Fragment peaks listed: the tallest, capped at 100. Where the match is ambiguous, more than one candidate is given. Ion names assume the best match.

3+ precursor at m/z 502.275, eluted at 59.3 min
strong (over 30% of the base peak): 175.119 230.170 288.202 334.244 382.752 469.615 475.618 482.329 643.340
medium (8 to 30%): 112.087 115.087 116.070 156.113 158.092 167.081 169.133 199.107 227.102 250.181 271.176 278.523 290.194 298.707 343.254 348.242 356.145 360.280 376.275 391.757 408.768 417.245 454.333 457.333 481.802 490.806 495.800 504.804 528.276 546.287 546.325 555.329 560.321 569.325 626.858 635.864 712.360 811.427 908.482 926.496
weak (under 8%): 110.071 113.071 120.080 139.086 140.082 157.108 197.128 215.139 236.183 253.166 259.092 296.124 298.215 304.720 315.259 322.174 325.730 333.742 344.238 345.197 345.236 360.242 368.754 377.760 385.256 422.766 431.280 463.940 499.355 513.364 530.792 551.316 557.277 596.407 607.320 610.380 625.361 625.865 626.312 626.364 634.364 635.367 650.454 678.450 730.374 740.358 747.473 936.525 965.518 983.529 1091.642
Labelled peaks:
175.119  y1+
288.202  y2+
417.245  y3+
546.287  y4+
643.340  y5+
322.174  y5++
343.254  b1+
499.355  b2+
250.181  b2++
596.407  b3+
298.707  b3++
348.242  b4++
157.108  y1-H2O+
158.092  y1-NH3+
271.176  y2-NH3+
528.276  y4-H2O+
626.312  y5-NH3+
712.360  y6-H3PO4+
811.427  y7-H3PO4+
908.482  y8-H3PO4+
482.329  b2-NH3+
290.194  b3-NH3++
678.450  b4-NH3+
382.752  b5-H3PO4++
431.280  b6-H3PO4++
495.800  b7-H3PO4++
560.321  b8-H3PO4++
315.259  a1+
469.615  precursor-H3PO4+++
169.133  int(PV-CO)
197.128  int(PV)
199.107  int(PE-CO)
227.102  int(PE)
259.092  int(EE)
356.145  int(PEE)
112.087  imm R-NH3
230.170  tag ion
Shortlist:
#1 [+229.1629]-LRPVS[+79.9663]PEEIR, almost certain
Mods: a TMT 6/10/11-plex tag on the N-terminus and phosphorylation on S5
Elemental formula: C60[13C]4H111N17[15N]O21P
Protein match: Protein spire homolog 1 (SPIRE1, Q08AE8)
Species: Homo sapiens
Measured neutral mass: 1503.803 Da

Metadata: The sample was obtained from Homo sapiens. Sample conditions: material: biliary tract cancer cells; strain: KKU-100; time: 15 min; extract: Fe(III)-IMAC phosphopeptide enrichment. The proteins underwent trypsin digestion. Instrument for these spectra: Q Exactive.